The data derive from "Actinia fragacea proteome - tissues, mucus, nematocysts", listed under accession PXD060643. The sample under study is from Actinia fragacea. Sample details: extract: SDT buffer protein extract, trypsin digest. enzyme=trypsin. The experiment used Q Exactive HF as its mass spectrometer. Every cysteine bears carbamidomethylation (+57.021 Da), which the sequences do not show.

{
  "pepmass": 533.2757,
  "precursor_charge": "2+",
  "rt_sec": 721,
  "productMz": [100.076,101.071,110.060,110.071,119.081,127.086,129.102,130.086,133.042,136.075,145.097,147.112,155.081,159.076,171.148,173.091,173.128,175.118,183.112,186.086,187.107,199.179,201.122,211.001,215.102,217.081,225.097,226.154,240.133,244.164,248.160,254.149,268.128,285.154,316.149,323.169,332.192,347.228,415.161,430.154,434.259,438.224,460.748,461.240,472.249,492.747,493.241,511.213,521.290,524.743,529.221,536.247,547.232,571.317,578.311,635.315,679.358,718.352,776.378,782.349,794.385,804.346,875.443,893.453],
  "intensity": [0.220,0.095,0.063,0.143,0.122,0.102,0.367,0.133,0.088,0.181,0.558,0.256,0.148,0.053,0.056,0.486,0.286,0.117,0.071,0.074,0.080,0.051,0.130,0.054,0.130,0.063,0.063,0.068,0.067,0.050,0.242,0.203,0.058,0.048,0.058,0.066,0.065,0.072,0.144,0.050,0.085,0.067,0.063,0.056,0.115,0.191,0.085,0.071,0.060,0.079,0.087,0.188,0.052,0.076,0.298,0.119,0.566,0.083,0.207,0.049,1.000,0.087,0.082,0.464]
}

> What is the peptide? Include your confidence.
ATVDTGSSVTK
Estimated probability: 99%
Other contenders: n/a

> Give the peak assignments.
* 794.385 = y(8)
* 679.358 = y(7)
* 145.097 = a(2)
* 173.091 = b(2)
* 893.453 = y(9)
* 129.102 = y(1)-H2O
* 578.311 = y(6)
* 173.128 = TV-CO internal
* 147.112 = y(1)
* 248.160 = y(2)
* 776.378 = y(8)-H2O
* 254.149 = b(3)-H2O
* 155.081 = b(2)-H2O
* 130.086 = y(1)-NH3
* 201.122 = TV internal
* 215.102 = VD internal
* 434.259 = y(4)
* 875.443 = y(9)-H2O
* 187.107 = SV internal
* 347.228 = y(3)
* 183.112 = TV-H2O internal
* 438.224 = y(9)-H2O 2+
* 217.081 = DT internal
* 521.290 = y(5)
* 316.149 = TVD internal
* 159.076 = TG internal
* 244.164 = a(3)

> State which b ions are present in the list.
b2.

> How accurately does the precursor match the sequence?
The theoretical m/z is 533.2748, which gives an error of +1.8 ppm.

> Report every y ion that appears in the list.
y1, y2, y3, y4, y5, y6, y7, y8 and y9.